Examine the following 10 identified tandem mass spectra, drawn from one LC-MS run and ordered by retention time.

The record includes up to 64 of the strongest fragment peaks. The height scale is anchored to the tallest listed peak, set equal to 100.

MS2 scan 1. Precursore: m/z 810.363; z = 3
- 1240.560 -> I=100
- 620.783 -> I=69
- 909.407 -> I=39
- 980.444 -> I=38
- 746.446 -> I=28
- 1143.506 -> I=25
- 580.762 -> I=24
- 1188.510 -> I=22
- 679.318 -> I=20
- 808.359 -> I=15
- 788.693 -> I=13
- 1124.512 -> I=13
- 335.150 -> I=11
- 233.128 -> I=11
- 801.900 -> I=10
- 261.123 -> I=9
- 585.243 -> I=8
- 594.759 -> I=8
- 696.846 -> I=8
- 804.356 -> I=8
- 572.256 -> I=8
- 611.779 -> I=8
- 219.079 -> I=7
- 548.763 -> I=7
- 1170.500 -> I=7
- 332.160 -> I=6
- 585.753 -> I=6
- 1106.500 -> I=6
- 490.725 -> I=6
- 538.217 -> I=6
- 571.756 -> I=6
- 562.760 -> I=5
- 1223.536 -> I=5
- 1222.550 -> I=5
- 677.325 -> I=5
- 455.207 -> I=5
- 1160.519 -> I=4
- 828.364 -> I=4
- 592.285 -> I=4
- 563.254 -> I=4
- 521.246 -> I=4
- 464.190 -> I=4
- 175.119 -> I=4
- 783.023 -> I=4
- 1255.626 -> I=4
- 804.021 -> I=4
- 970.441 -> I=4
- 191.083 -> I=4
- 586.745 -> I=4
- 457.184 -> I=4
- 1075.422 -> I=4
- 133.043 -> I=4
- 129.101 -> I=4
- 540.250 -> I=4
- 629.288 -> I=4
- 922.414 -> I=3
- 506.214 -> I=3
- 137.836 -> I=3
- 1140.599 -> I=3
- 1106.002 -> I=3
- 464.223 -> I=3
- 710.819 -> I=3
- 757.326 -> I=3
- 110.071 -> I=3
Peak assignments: 175.119: y1 +R; 335.150: y2 +C[+57.0215]; 464.190: y3 +E; 592.285: y4 +K; 679.318: y5 +S; 808.359: y6 +E; 909.407: y7 +T; 455.207: y7 2+; 980.444: y8 +A; 490.725: y8 2+; 1143.506: y9 +Y; 572.256: y9 2+; 1240.560: y10 +P; 620.783: y10 2+; 677.325: y11 2+ +L; 922.414: y15 2+; 219.079: b2 +M[+15.9949]A; 457.184: b4 +TH; 585.243: b5 +Q; 828.364: b7 +KD; 1075.422: b9 +C[+57.0215]S; 538.217: b9 2+; 1188.510: b10 +L; 594.759: b10 2+; 563.254: y9-H2O 2+; 1222.550: y10-H2O; 1223.536: y10-NH3; 611.779: y10-H2O 2+; 521.246: b5-CH4SO; 1124.512: b10-CH4SO; 1170.500: b10-H2O; 585.753: b10-H2O 2+; 191.083: a2; 1160.519: a10; 788.693: precursor-CH4SO 3+; 804.021: precursor-H2O 3+; 804.356: precursor-NH3 3+; 233.128: PY-CO internal; 261.123: PY internal; 332.160: PYA internal; 110.071: imm H; 133.043: imm C(cam)
Peptide matches: {"M[+15.9949]ATHQKDC[+57.0215]SLPYATESKEC[+57.0215]R at M+1": "99%"}
Chemical formula: C98H158N30O36S3; Taxon: Homo sapiens; Observed mass: 2428.067 Da (M+1 peak)

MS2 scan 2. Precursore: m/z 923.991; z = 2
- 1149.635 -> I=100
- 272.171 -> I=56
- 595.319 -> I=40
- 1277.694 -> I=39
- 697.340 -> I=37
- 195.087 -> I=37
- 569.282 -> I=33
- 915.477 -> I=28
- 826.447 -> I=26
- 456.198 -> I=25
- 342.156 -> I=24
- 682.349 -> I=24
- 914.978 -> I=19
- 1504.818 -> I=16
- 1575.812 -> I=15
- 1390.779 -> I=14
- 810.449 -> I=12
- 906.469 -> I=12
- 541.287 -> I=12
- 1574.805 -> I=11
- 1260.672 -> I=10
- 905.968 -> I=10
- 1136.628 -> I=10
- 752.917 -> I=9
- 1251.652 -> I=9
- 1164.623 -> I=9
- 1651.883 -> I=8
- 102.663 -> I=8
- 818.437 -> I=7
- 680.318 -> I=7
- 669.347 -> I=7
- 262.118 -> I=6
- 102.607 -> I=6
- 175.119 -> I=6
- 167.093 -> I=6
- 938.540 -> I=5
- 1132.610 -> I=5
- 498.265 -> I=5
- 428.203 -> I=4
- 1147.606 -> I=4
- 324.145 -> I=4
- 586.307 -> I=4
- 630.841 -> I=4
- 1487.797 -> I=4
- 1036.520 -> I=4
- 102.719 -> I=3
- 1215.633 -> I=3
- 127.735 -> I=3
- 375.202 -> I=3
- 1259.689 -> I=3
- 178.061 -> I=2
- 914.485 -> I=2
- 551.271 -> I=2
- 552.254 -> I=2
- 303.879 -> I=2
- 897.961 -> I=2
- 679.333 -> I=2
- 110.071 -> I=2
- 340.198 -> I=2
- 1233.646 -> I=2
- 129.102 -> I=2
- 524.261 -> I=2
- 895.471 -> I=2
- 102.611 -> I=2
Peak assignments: 175.119: y1 +R; 272.171: y2 +P; 498.265: y4 +PE; 595.319: y5 +P; 682.349: y6 +S; 810.449: y7 +K; 938.540: y8 +K; 1149.635: y10 +PN; 1277.694: y11 +Q; 1390.779: y12 +I; 1504.818: y13 +N; 752.917: y13 2+; 1651.883: y14 +F; 826.447: y14 2+; 195.087: b2 +GH; 342.156: b3 +F; 456.198: b4 +N; 569.282: b5 +I; 697.340: b6 +Q; 1164.623: b10; 1251.652: b11 +S; 1574.805: b14 +PPE; 1132.610: y10-NH3; 1259.689: y11-H2O; 1260.672: y11-NH3; 630.841: y11-NH3 2+; 1487.797: y13-NH3; 324.145: b3-H2O; 551.271: b5-H2O; 552.254: b5-NH3; 679.333: b6-H2O; 680.318: b6-NH3; 1147.606: b10-NH3; 1233.646: b11-H2O; 167.093: a2; 428.203: a4; 541.287: a5; 669.347: a6; 1136.628: a10; 914.485: precursor-H2O 2+; 914.978: precursor-NH3 2+; 262.118: FN internal; 340.198: PNK internal; 375.202: FNI internal; 110.071: imm H; 915.477: precursor-NH3 2+ isotope; 1575.812: b14 isotope
Peptide matches: {"GHFNIQPNKKSPPEPR at M+1": "99%"}
Chemical formula: C82H128N26O23; Taxon: Homo sapiens; Observed mass: 1845.967 Da (M+1 peak)

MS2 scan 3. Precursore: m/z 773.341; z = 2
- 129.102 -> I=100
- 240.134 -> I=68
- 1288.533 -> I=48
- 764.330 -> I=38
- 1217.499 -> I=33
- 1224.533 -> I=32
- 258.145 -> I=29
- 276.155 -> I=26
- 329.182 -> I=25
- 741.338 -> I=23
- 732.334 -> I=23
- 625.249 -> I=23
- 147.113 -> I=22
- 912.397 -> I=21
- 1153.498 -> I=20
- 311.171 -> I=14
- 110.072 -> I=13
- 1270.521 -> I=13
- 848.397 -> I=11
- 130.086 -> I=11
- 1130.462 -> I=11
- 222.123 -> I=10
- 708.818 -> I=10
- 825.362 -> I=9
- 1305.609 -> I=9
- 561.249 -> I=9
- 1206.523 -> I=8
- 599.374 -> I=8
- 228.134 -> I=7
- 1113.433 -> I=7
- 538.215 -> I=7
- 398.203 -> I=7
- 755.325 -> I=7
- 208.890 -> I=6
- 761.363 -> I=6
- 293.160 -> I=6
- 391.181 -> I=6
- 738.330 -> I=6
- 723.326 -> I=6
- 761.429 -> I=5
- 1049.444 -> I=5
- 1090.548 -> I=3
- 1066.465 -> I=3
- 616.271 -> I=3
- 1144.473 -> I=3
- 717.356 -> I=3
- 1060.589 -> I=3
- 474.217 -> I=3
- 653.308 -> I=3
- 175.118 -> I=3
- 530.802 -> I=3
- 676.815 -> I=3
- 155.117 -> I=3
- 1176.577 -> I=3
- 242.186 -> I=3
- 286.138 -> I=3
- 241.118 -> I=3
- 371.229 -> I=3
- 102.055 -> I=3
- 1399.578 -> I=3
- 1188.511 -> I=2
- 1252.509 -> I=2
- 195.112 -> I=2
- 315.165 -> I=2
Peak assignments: 147.113: y1 +K; 276.155: y2 +E; 391.181: y3 +D; 538.215: y4 +M[+15.9949]; 625.249: y5 +S; 738.330: y6 +L; 825.362: y7 +S; 912.397: y8 +S; 1130.462: y9 +W[+31.9898]; 1217.499: y10 +S; 1288.533: y11 +A; 708.818: y12 2+ +K; 258.145: b2 +EK; 329.182: b3 +A; 1270.521: b11; 1399.578: b12 +E; 129.102: y1-H2O; 130.086: y1-NH3; 474.217: y4-CH4SO; 561.249: y5-CH4SO; 761.363: y7-CH4SO; 848.397: y8-CH4SO; 1066.465: y9-CH4SO; 1113.433: y9-NH3; 1153.498: y10-CH4SO; 1224.533: y11-CH4SO; 676.815: y12-CH4SO 2+; 240.134: b2-H2O; 241.118: b2-NH3; 311.171: b3-H2O; 398.203: b4-H2O; 616.271: b5-H2O; 1206.523: b11-CH4SO; 1252.509: b11-H2O; 102.055: a1; 741.338: precursor-CH4SO 2+; 764.330: precursor-H2O 2+
Peptide matches: {"EKASW[+31.9898]SSLSM[+15.9949]DEK": "90%"}
Chemical formula: C63H100N16O27S; Taxon: Homo sapiens; Observed mass: 1544.667 Da

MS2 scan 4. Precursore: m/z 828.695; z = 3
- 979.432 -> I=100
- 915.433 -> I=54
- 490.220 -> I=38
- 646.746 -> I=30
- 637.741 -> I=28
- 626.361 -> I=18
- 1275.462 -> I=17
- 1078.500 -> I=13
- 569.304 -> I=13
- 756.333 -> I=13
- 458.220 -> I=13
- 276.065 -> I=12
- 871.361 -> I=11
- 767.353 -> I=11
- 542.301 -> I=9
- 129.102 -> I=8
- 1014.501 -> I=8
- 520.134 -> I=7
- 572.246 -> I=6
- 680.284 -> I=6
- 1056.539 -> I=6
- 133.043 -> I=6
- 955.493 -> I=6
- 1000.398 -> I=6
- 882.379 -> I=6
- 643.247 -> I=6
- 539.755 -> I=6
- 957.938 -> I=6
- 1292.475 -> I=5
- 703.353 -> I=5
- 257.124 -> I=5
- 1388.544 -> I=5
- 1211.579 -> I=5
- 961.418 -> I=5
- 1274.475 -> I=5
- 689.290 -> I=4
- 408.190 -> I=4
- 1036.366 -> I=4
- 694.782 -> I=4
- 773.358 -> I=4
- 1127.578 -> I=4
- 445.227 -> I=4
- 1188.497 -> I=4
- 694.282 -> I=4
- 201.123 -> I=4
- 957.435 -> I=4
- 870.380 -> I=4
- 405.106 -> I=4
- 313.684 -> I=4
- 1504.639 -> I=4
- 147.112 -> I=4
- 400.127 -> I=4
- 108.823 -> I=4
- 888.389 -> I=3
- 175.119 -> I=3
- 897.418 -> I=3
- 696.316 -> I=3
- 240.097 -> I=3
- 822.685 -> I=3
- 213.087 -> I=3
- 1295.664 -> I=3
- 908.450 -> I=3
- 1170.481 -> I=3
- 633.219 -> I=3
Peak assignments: 147.112: y1 +K; 408.190: y4 +GGM[+15.9949]; 696.316: y6 +C[+57.0215]K; 767.353: y7 +A; 882.379: y8 +D; 979.432: y9 +P; 490.220: y9 2+; 1078.500: y10 +V; 539.755: y10 2+; 257.124: b2 +QQ; 773.358: b6; 888.389: b7 +D; 1292.475: b10 +EC[+57.0215]D; 646.746: b10 2+; 1504.639: b12 +IV; 129.102: y1-H2O; 703.353: y7-CH4SO; 915.433: y9-CH4SO; 961.418: y9-H2O; 458.220: y9-CH4SO 2+; 1014.501: y10-CH4SO; 1127.578: y11-CH4SO; 240.097: b2-NH3; 400.127: b3-NH3; 643.247: b5-NH3; 756.333: b6-NH3; 870.380: b7-H2O; 871.361: b7-NH3; 1000.398: b8-NH3; 1274.475: b10-H2O; 1275.462: b10-NH3; 637.741: b10-H2O 2+; 1388.544: b11-NH3; 694.282: b11-H2O 2+; 694.782: b11-NH3 2+; 822.685: precursor-NH3 3+; 213.087: PD internal; 276.065: C[+57.0215]D internal; 405.106: DEC[+57.0215] internal; 520.134: DEC[+57.0215]D internal; 572.246: PDAC[+57.0215]K internal; 133.043: imm C(cam)
Peptide matches: {"QQC[+57.0215]KDIDEC[+57.0215]DIVPDAC[+57.0215]KGGM[+15.9949]K at M+1": "99%"}
Chemical formula: C98H163N29O38S4; Taxon: Homo sapiens; Observed mass: 2483.063 Da (M+1 peak)

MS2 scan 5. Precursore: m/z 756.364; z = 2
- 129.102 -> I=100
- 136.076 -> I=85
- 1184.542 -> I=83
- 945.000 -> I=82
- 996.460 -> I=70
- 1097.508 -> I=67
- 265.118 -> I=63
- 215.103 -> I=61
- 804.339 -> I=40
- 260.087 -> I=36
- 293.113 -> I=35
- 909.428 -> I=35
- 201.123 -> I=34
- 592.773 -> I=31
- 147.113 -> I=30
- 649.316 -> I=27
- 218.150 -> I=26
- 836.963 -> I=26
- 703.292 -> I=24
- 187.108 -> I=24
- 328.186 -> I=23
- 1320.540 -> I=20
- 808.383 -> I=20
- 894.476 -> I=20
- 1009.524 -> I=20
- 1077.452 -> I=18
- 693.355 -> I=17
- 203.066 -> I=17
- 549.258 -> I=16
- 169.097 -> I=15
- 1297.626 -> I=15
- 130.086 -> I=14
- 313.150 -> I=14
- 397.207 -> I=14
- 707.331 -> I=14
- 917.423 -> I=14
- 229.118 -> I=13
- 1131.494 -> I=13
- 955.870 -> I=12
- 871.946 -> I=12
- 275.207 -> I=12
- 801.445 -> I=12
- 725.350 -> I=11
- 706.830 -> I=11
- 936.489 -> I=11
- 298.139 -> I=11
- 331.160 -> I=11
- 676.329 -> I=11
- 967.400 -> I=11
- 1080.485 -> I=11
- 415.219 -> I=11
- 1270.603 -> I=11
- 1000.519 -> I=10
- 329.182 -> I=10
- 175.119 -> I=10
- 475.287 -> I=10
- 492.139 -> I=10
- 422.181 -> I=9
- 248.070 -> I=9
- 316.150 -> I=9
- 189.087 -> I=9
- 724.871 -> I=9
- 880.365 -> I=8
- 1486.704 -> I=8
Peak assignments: 147.113: y1 +K; 218.150: y2 +A; 475.287: y4 +KE; 693.355: y5 +W[+31.9898]; 808.383: y6 +D; 909.428: y7 +T; 996.460: y8 +S; 1097.508: y9 +T; 549.258: y9 2+; 1184.542: y10 +S; 592.773: y10 2+; 1297.626: y11 +L; 649.316: y11 2+; 706.830: y12 2+ +D; 215.103: b2 +VD; 328.186: b3 +L; 415.219: b4 +S; 129.102: y1-H2O; 130.086: y1-NH3; 201.123: y2-NH3; 329.182: y3-H2O; 676.329: y5-NH3; 1080.485: y9-NH3; 397.207: b4-H2O; 187.108: a2; 189.087: ST internal; 229.118: DL internal; 298.139: DLS-H2O internal; 316.150: DLS internal; 707.331: y12 2+ isotope
Peptide matches: {"VDLSTSTDW[+31.9898]KEAK": "90%"}
Chemical formula: C64H102N16O26; Taxon: Homo sapiens; Observed mass: 1510.713 Da

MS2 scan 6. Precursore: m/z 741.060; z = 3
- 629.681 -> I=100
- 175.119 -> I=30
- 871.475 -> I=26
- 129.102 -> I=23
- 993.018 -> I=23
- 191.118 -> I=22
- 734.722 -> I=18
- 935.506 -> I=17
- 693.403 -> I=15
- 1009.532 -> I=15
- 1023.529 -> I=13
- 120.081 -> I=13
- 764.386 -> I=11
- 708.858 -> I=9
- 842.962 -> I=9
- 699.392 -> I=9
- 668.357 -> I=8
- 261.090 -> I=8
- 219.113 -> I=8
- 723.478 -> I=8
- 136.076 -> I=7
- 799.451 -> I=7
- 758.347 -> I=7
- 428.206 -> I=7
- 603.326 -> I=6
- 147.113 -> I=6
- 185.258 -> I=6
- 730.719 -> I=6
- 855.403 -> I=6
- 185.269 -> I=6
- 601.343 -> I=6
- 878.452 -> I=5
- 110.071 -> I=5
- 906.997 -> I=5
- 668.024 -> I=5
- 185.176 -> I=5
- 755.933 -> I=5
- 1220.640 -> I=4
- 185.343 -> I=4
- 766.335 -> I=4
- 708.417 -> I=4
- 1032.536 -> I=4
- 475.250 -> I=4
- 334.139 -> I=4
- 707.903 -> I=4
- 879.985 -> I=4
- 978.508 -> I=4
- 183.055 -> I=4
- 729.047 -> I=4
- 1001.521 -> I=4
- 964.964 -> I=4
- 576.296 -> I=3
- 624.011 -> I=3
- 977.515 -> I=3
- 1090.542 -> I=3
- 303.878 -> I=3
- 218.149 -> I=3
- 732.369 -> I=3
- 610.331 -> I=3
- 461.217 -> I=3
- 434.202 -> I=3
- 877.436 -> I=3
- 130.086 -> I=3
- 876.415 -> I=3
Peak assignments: 175.119: y1 +R; 693.403: y7; 601.343: y12 2+; 707.903: y14 2+ +GR; 879.985: y18 2+; 629.681: y20 3+ +GA; 668.024: y21 3+ +D; 219.113: b2 +AF; 334.139: b3 +D; 764.386: b16 2+; 1023.529: b22 2+; 699.392: y14-NH3 2+; 755.933: y15-NH3 2+; 799.451: y16-NH3 2+; 842.962: y17-NH3 2+; 871.475: y18-NH3 2+; 906.997: y19-NH3 2+; 935.506: y20-NH3 2+; 993.018: y21-NH3 2+; 191.118: a2; 734.722: precursor-H2O 3+; 120.081: imm F; 668.357: y21 3+ isotope
Peptide matches: {"AFDGAGSSLGRAPSPRPGPGPLR at M+1": "90%"}
Chemical formula: C96H154N32O29; Taxon: Homo sapiens; Observed mass: 2220.158 Da (M+1 peak)

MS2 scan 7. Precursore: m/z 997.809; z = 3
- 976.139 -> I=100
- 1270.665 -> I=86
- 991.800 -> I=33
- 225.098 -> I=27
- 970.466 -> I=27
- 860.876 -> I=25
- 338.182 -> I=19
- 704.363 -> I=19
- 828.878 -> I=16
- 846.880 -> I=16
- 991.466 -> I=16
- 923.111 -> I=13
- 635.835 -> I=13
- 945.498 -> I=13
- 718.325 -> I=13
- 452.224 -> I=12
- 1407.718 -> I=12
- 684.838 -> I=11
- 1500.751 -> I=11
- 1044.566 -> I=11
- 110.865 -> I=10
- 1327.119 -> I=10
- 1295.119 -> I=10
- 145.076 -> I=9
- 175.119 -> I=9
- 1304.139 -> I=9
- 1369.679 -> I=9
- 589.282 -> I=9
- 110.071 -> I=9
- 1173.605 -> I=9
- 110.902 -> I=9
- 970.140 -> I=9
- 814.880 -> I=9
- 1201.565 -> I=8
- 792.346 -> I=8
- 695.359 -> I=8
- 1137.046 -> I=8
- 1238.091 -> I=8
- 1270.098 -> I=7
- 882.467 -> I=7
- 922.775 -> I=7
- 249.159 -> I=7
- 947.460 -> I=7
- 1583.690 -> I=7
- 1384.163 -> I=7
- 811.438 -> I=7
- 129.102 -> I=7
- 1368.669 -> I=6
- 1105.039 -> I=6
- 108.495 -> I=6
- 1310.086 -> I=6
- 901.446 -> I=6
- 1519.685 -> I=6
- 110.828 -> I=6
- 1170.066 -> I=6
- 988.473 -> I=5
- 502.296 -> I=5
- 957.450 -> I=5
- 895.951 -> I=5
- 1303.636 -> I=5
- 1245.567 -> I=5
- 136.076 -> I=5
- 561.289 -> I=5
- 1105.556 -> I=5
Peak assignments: 175.119: y1 +R; 502.296: y4 +EVV; 945.498: y8; 1044.566: y9 +V; 1173.605: y10 +E; 1270.665: y11 +P; 635.835: y11 2+; 1407.718: y12 +H; 704.363: y12 2+; 1137.046: y19 2+; 1201.565: y20 2+ +E; 1270.098: y21 2+ +H; 1327.119: y22 2+ +N; 922.775: y23 3+ +L; 225.098: b2 +SH; 338.182: b3 +L; 452.224: b4 +N; 589.282: b5 +H; 718.325: b6 +E; 1583.690: b13; 792.346: b13 2+; 860.876: b14 2+ +H; 695.359: y12-H2O 2+; 1105.039: y19-CH4SO 2+; 1238.091: y21-CH4SO 2+; 1295.119: y22-CH4SO 2+; 957.450: b8-H2O; 1519.685: b13-CH4SO; 561.289: a5; 976.139: precursor-CH4SO 3+; 991.466: precursor-H2O 3+; 991.800: precursor-NH3 3+; 110.071: imm H; 923.111: y23 3+ isotope
Peptide matches: {"SHLNHEKEM[+15.9949]FAQDHPEVNSLEEVVR at M+1": "99%"}
Chemical formula: C127H196N38O44S; Taxon: Homo sapiens; Observed mass: 2990.405 Da (M+1 peak)

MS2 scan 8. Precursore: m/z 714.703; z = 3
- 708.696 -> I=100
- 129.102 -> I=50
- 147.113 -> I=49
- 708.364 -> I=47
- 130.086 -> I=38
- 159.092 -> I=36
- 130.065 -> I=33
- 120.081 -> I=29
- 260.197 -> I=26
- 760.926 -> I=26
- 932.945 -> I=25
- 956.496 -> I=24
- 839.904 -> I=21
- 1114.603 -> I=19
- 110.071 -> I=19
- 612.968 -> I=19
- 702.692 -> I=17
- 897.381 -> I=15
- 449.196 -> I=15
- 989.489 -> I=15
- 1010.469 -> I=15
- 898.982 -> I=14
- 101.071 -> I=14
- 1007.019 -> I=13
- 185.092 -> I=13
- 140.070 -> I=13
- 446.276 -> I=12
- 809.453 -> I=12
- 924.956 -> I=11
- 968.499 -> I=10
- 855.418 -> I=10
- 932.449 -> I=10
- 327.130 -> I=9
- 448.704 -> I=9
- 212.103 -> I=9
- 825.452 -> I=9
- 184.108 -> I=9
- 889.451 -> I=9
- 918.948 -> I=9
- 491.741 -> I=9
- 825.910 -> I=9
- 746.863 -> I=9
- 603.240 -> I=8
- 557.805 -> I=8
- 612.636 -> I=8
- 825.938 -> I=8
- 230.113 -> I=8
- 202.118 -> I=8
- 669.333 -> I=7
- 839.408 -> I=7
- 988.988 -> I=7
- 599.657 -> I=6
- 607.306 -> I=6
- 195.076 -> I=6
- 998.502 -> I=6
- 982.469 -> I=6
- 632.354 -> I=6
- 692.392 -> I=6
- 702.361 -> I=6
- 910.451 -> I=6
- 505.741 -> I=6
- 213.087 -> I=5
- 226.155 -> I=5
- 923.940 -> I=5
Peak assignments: 147.113: y1 +K; 260.197: y2 +L; 446.276: y3 +W; 632.354: y4 +W; 889.451: y6 +EQ; 1114.603: y8 +PK; 557.805: y8 2+; 692.392: y10 2+ +RI; 760.926: y11 2+ +H; 825.452: y12 2+ +E; 898.982: y13 2+ +F; 599.657: y13 3+; 956.496: y14 2+ +D; 1007.019: y15 2+ +T; 230.113: b2 +QT; 129.102: y1-H2O; 130.086: y1-NH3; 998.502: y15-NH3 2+; 212.103: b2-H2O; 213.087: b2-NH3; 327.130: b3-H2O; 603.240: b5-H2O; 897.381: b7-NH3; 448.704: b7-H2O 2+; 449.196: b7-NH3 2+; 1010.469: b8-NH3; 505.741: b8-NH3 2+; 746.863: b12-NH3 2+; 839.408: b13-H2O 2+; 839.904: b13-NH3 2+; 932.449: b14-H2O 2+; 932.945: b14-NH3 2+; 988.988: b15-H2O 2+; 989.489: b15-NH3 2+; 101.071: a1; 202.118: a2; 708.364: precursor-H2O 3+; 708.696: precursor-NH3 3+; 226.155: PK internal; 669.333: PKEQW internal; 855.418: PKEQWW internal; 110.071: imm H; 120.081: imm F; 159.092: imm W
Peptide matches: {"QTDFEHRIPKEQWWLK at M+1": "99%"}
Chemical formula: C100H145N27O26; Observed mass: 2141.087 Da (M+1 peak)

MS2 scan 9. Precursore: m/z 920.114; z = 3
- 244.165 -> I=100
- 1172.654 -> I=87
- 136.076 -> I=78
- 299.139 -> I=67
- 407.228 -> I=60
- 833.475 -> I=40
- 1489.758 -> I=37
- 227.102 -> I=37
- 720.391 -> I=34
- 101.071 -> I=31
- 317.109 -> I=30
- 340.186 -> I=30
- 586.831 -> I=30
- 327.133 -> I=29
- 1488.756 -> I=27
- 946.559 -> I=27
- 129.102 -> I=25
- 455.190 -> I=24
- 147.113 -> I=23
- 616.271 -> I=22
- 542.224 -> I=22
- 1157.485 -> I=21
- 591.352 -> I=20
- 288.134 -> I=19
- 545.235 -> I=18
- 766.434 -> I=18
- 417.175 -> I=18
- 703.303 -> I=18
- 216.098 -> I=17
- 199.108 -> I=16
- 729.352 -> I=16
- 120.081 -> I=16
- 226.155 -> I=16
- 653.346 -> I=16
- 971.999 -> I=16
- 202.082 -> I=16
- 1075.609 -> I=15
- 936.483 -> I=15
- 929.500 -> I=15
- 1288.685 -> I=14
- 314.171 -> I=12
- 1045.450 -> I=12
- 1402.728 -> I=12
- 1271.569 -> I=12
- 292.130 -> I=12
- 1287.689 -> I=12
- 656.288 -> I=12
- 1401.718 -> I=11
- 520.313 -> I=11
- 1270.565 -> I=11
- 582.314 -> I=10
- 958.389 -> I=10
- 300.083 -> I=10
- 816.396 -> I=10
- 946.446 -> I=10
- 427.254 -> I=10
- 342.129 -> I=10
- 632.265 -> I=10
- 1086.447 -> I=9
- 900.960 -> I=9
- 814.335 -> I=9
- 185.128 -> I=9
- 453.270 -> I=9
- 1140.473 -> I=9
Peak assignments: 147.113: y1 +K; 244.165: y2 +P; 407.228: y3 +Y; 520.313: y4 +L; 591.352: y5 +A; 720.391: y6 +E; 833.475: y7 +L; 946.559: y8 +L; 1075.609: y9 +E; 1172.654: y10 +P; 586.831: y10 2+; 1287.689: y11 +D; 1401.718: y12 +N; 1488.756: y13 +S; 900.960: y16 2+ +QAI; 327.133: b2 +YY; 455.190: b3 +Q; 542.224: b4 +S; 958.389: b7 +PW[+3.9949]E; 1086.447: b8 +Q; 1157.485: b9 +A; 1270.565: b10 +I; 129.102: y1-H2O; 226.155: y2-H2O; 1140.473: b9-NH3; 299.139: a2; 185.128: AI internal; 199.108: PE-CO internal; 202.082: SN internal; 216.098: QS internal; 227.102: PE internal; 288.134: PW[+3.9949] internal; 292.130: YQ internal; 314.171: LEA internal; 317.109: SND internal; 340.186: PEL internal; 342.129: DPE internal; 417.175: PW[+3.9949]E internal; 427.254: LLEA internal; 453.270: PELL internal; 545.235: PW[+3.9949]EQ internal; 582.314: PELLE internal; 616.271: PW[+3.9949]EQA internal; 653.346: PELLEA internal; 729.352: PW[+3.9949]EQAI internal; 101.071: imm Q; 136.076: imm Y; 1271.569: b10 isotope; 1288.685: y11 isotope; 1402.728: y12 isotope; 1489.758: y13 isotope
Peptide matches: {"YYQSPW[+3.9949]EQAISNDPELLEALYPK": "85%"}
Chemical formula: C127H184N28O41; Taxon: Homo sapiens; Observed mass: 2757.320 Da

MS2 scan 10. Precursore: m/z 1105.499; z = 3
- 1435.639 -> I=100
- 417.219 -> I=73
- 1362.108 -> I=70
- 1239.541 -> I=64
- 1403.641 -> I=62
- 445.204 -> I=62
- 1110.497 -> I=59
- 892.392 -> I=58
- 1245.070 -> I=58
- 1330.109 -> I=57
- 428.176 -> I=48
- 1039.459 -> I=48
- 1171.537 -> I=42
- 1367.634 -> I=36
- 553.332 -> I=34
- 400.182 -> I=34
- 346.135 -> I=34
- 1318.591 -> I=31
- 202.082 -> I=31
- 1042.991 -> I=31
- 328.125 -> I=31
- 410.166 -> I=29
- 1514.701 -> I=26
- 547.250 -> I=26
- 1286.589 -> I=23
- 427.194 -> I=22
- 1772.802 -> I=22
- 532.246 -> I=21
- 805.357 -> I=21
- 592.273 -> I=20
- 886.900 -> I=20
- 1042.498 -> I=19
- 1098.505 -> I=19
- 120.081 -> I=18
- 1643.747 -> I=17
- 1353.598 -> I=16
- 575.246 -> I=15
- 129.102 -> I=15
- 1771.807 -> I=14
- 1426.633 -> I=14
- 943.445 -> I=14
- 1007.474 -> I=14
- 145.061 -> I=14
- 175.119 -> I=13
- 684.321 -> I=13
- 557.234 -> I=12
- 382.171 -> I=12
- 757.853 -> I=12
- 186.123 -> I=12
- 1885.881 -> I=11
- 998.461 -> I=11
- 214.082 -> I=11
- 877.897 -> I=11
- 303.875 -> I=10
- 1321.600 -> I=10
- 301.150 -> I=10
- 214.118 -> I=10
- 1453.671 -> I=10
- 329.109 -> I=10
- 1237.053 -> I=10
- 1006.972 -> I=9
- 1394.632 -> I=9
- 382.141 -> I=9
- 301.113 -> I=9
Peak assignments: 175.119: y1 +R; 417.219: y3 +QN; 532.246: y4 +D; 805.357: y6 +C[+57.0215]I; 892.392: y7 +S; 1039.459: y8 +F; 1110.497: y9 +A; 1239.541: y10 +E; 1367.634: y11 +K; 684.321: y11 2+; 1514.701: y12 +F; 757.853: y12 2+; 1643.747: y13 +E; 1772.802: y14 +Q[+0.9840]; 886.900: y14 2+; 1885.881: y15 +I; 943.445: y15 2+; 1007.474: y16 2+ +Q; 1042.991: y17 2+ +A; 1171.537: y19 2+ +EQ; 1245.070: y20 2+ +F; 1318.591: y21 2+ +M[+15.9949]; 1362.108: y22 2+ +S; 1435.639: y23 2+ +F; 145.061: b2 +GS; 346.135: b4 +SN; 445.204: b5 +V; 592.273: b6 +F; 877.897: y14-H2O 2+; 998.461: y16-H2O 2+; 1098.505: y18-NH3 2+; 1286.589: y21-CH4SO 2+; 1330.109: y22-CH4SO 2+; 1353.598: y22-NH3 2+; 1403.641: y23-CH4SO 2+; 1426.633: y23-H2O 2+; 214.082: b3-H2O; 328.125: b4-H2O; 329.109: b4-NH3; 427.194: b5-H2O; 428.176: b5-NH3; 575.246: b6-NH3; 186.123: NV-CO internal; 202.082: SN internal; 214.118: NV internal; 301.150: SNV internal; 382.141: FSM[+15.9949] internal; 120.081: imm F
Peptide matches: {"GSSNVFSM[+15.9949]FEQAQIQ[+0.9840]EFKEAFSC[+57.0215]IDQNR": "95%"}
Chemical formula: C142H212N38O50S2; Taxon: Homo sapiens; Observed mass: 3313.475 Da

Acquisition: In terms of species, the sample is from Homo sapiens. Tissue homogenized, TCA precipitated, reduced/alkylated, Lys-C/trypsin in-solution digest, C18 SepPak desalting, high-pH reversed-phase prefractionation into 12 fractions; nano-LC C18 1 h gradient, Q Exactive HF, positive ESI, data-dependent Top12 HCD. Sample details: material: right atrium biopsy; clinical group: mitral valve regurgitation; fraction: 2. Protein cleavage by trypsin. Frag. method: HCD.